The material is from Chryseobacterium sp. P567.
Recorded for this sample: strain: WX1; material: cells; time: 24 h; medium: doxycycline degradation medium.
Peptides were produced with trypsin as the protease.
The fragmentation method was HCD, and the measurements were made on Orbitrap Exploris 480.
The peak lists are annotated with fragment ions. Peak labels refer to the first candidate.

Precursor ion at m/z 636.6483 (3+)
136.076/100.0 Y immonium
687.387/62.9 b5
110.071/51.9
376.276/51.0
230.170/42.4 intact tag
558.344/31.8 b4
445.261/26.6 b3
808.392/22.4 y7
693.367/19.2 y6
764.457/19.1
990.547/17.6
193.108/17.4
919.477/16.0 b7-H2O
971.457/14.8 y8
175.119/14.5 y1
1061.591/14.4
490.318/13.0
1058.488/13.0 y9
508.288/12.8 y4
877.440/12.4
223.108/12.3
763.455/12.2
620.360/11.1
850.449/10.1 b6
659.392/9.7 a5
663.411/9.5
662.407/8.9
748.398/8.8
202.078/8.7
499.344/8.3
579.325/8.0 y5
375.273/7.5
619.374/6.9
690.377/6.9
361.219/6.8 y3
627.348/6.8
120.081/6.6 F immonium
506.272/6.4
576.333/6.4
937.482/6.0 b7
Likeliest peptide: [TMT6plex]-SGALEYSYDNAFSVR (99%)
Mods: a TMT 6/10/11-plex tag on the N-terminus | Elemental formula: C82[13C]4H127N20[15N]O28 | Bond coverage: 11 of 14 | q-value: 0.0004 | Cleavage: one end was not made by the enzyme